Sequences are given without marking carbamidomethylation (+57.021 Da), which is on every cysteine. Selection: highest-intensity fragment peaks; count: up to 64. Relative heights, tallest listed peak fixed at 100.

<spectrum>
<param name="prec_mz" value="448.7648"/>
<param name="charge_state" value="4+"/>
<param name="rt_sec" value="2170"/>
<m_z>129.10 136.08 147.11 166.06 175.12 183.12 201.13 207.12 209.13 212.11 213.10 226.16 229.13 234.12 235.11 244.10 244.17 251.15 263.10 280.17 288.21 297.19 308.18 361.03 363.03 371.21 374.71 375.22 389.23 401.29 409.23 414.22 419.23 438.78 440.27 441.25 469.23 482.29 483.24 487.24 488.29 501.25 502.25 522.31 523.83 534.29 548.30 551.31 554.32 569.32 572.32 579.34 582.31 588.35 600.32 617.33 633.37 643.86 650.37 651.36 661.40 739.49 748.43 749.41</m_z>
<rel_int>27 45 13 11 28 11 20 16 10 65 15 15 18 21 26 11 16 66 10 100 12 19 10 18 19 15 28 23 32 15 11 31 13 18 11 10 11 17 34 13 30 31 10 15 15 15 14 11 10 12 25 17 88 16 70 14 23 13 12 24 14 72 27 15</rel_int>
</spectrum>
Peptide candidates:
1) KPYVEEGLHPQIIIR, secure, 99%
Mods: none
Backbone bonds with an ion: 10 of 14
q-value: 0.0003
Taxon: Homo sapiens
Observed mass: 1791.030 Da
Ion assignments: 136.08 is imm. Y | 175.12 is y1 | 209.13 is b2-NH3 | 226.16 is b2 | 288.21 is y2 | 308.18 is internal GLH | 371.21 is b3-H2O | 389.23 is b3 | 401.29 is y3 | 438.78 is y7^2+ | 488.29 is b4 | 523.83 is y9^2+ | 579.34 is y10-H2O^2+ | 588.35 is y10^2+ | 617.33 is b5 | 643.86 is y11-H2O^2+ | 739.49 is y6

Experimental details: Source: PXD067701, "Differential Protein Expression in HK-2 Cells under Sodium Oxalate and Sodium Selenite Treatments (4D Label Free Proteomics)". Taxon: Homo sapiens. Experimental condition: strain: HK-2; material: cells; treatment: sodium oxalate. Peptides were produced with trypsin as the protease. Data were collected with HCD fragmentation on Q Exactive.